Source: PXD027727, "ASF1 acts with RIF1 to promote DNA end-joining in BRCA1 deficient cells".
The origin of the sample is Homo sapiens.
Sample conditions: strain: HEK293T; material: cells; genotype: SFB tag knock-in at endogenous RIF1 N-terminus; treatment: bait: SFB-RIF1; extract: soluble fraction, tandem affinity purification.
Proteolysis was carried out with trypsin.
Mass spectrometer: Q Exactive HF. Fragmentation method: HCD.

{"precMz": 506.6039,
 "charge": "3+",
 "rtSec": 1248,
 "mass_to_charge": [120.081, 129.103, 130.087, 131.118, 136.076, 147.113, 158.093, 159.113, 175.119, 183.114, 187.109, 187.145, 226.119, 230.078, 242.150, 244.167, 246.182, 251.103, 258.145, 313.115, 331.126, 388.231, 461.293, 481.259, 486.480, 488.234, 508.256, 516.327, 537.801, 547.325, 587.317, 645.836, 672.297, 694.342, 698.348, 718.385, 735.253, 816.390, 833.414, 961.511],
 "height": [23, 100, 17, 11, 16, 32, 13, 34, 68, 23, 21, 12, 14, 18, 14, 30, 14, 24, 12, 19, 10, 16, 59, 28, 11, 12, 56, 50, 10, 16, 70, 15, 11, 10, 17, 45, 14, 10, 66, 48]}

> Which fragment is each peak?
175.119 = y1 +R | 388.231 = y3 +NV | 516.327 = y4 +K | 718.385 = y6 +SD | 833.414 = y7 +N[+0.9840] | 961.511 = y8 +K | 481.259 = y8++ | 537.801 = y9++ +I | 645.836 = y11++ +DT | 158.093 = y1-NH3 | 816.390 = y7-NH3 | 694.342 = y12-NH3++ | 313.115 = int. NDT-H2O | 331.126 = int. NDT

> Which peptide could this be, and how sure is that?
LNDTIKN[+0.9840]SDKNVR - very high